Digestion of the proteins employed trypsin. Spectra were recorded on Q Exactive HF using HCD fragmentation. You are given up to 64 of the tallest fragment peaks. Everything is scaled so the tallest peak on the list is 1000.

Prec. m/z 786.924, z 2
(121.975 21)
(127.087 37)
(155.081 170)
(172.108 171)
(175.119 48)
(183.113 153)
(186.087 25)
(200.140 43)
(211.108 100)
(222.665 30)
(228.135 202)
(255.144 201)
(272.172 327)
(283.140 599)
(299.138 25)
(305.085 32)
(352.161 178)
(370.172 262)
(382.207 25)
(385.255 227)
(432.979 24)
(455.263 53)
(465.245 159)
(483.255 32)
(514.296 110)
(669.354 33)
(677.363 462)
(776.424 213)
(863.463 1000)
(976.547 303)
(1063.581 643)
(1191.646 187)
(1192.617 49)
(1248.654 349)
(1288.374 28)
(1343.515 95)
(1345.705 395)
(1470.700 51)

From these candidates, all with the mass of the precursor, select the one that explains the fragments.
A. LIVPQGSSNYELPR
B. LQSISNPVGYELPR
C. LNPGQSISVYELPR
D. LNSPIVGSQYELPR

C - LNPGQSISVYELPR. The number of matched b and y ions is 5 for A, 5 for B, 14 for C and 7 for D.

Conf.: very high, 99%
Annotated peaks: 175.119 is y1; 272.172 is y2; 385.255 is y3; 514.296 is y4; 677.363 is y5; 776.424 is y6; 863.463 is y7; 976.547 is y8; 1063.581 is y9; 1191.646 is y10; 1248.654 is y11; 1345.705 is y12; 228.135 is b2; 382.207 is b4; 255.144 is y2-17; 211.108 is b2-17; 200.140 is a2; 127.087 is internal PG-28; 155.081 is internal PG; 186.087 is internal GQ; 283.140 is internal PGQ; 370.172 is internal PGQS; 483.255 is internal PGQSI